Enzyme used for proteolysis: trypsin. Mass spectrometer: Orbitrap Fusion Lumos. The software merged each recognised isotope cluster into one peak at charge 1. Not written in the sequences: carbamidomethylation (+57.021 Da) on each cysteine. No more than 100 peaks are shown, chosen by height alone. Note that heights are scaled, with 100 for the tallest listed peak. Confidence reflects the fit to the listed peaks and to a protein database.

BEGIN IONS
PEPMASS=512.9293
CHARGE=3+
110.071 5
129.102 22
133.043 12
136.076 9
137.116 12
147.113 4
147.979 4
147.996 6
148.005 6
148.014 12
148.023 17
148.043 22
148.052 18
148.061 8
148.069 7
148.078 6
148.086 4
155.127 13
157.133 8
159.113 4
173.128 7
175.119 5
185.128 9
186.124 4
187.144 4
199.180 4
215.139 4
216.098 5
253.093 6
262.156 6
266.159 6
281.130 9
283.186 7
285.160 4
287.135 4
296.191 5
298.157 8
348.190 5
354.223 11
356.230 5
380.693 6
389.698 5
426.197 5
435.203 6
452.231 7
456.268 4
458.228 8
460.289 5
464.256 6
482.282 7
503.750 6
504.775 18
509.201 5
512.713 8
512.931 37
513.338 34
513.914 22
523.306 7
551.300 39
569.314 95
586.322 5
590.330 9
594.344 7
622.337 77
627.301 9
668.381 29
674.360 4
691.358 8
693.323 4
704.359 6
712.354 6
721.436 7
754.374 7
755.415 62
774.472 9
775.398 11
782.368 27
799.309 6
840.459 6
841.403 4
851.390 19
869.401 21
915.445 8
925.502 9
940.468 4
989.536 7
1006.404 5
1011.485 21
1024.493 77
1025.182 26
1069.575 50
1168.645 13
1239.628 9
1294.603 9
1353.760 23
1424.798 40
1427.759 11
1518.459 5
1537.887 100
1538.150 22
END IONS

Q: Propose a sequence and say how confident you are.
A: MR(+10)PGVACSVSQAQK(+8)
Estimated probability: 99%

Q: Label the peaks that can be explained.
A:
  133.043 imm. C(cam)
  137.116 y1-H2O
  155.127 y1
  266.159 y2-NH3
  281.130 b2-NH3
  283.186 y2
  285.160 y5^2
  287.135 internal SQA
  298.157 b2
  354.223 y3
  426.197 b8-H2O^2
  435.203 b8^2
  452.231 b4
  458.228 y8^2
  482.282 y4
  512.931 precursor^3
  523.306 a5
  551.300 b5
  569.314 y5
  594.344 a6
  622.337 b6
  668.381 y6
  754.374 a7
  755.415 y7
  782.368 b7
  841.403 a8
  851.390 b8-H2O
  869.401 b8
  915.445 y8
  1239.628 y12

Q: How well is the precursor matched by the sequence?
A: The m/z calculates to 512.9295, so the error is -0.4 ppm.

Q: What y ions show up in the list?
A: y1, y2, y3, y4, y5, y6, y7, y8 and y12.